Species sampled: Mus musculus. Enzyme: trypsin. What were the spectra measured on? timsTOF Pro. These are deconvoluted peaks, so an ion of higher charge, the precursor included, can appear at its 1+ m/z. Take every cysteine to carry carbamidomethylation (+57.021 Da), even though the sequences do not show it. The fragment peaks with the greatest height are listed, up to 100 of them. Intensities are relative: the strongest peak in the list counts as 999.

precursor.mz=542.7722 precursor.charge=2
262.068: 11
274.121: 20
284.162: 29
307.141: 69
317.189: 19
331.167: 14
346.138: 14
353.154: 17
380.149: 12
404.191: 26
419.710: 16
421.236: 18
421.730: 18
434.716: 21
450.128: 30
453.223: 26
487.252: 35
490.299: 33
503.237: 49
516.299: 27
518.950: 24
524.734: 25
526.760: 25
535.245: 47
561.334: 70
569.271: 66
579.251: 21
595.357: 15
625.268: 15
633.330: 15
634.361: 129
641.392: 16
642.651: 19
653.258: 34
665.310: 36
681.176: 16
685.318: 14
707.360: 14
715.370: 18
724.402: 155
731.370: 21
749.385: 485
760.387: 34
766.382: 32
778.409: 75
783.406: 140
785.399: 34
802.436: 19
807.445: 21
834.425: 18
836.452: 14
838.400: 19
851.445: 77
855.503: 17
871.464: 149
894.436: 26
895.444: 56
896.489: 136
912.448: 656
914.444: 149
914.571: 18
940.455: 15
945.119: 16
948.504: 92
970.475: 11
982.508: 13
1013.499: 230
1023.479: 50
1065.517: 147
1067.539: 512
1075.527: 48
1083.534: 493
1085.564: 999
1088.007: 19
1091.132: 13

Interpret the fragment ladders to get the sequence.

At charge 2+, a precursor m/z of 542.7722 gives a neutral mass of 1083.530 Da.

Reading from the C-terminal end, the y series starts at water plus a proton (19.018):
y2 307.141: +288.123 = a gap, perhaps C(+57.02) + K
y? 634.361: +327.220 = a gap that this step does not resolve
y? 749.385: +115.024 = D
y? 912.448: +163.063 = Y
y? 1013.499: +101.051 = T
From the final y ion to the full peptide (MH+): 71.04 = A

We read the b series from the N-terminus, starting from a proton (1.007):
b? 665.310: +664.303 = a gap that this step does not resolve
b? 778.409: +113.099 = L/I
How far from the last b ion to MH+ minus water? 288.12 = a gap, perhaps C(+57.02) + K

Given the precursor mass, the b ion at 665.310 and the y ion at 634.361 break bonds that are 214.13 apart: a gap, perhaps L/I + T

These singly charged ions give only part of the sequence: ATYD[gap 214.13]L[gap 288.123]. L stands for leucine or isoleucine, which have the same mass.

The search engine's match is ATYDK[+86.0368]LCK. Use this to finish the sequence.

214.13: K[+86.0368], 214.132 by calculation
288.123: C[+57.0215]K, 288.126 by calculation
The peptide's calculated mass is 1083.527 Da.

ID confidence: fairly confident, 90%
Fragment matches:
y6: 912.448
y5: 749.385
y7: 1013.499
y4: 634.361
b6: 778.409
y2: 307.141
b5: 665.310
b6-H2O: 760.387
y6-H2O: 894.436
y5-H2O: 731.370